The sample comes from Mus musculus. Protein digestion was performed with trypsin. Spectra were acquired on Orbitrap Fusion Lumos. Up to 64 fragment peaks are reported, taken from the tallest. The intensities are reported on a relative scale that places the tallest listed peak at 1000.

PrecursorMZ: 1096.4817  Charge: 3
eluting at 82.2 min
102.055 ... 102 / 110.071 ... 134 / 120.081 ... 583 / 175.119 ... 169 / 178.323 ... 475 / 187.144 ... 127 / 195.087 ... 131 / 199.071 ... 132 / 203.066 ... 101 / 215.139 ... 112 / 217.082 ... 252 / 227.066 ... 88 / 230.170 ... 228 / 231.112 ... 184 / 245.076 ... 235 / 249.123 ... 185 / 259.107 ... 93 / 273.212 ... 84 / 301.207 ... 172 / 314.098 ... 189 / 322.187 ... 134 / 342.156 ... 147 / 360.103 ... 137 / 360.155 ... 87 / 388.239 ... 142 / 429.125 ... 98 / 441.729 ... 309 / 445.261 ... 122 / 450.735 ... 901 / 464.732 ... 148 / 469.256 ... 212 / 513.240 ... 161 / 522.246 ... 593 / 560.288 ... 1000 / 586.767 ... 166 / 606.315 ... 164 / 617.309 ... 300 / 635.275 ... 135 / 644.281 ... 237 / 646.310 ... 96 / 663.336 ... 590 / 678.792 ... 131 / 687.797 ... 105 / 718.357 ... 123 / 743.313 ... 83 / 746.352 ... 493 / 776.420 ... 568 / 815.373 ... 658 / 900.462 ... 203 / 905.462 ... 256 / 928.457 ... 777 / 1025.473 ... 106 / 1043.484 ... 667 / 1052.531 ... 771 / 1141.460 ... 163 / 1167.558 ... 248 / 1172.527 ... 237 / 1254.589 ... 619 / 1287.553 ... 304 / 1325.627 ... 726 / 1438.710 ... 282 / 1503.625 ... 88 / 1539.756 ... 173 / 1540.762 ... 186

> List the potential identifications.
(tmt)-ASGDGES(ph)LDEDSEFTLASDFEIGHFFR
Posterior probability: 0.99
Next best: none

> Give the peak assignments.
imm. E (102.055); imm. H (110.071); imm. F (120.081); y1 (175.119); int TL-CO (187.144); int GH (195.087); int SE-H2O (199.071); int DS (203.066); int TL (215.139); int SE (217.082); int DE-H2O (227.066); intact tag (230.170); int FT-H2O (231.112); int DE (245.076); int FT (249.123); a1 (273.212); b1 (301.207); y2 (322.187); int GHF (342.156); int DED (360.103); b2 (388.239); b3 (445.261); y3 (469.256); b4 (560.288); y4 (606.315); b5 (617.309); y5-NH3 (646.310); y5 (663.336); a6 (718.357); b6 (746.352); y6 (776.420); b7-H3PO4 (815.373); y7 (905.462); b8-H3PO4 (928.457); b9-H3PO4 (1043.484); y8 (1052.531); b9 (1141.460); y9 (1167.558); b10-H3PO4 (1172.527); y10 (1254.589); b11-H3PO4 (1287.553); y11 (1325.627); y12 (1438.710); b13-H3PO4 (1503.625); y13 (1539.756); y13 M+1 (1540.762)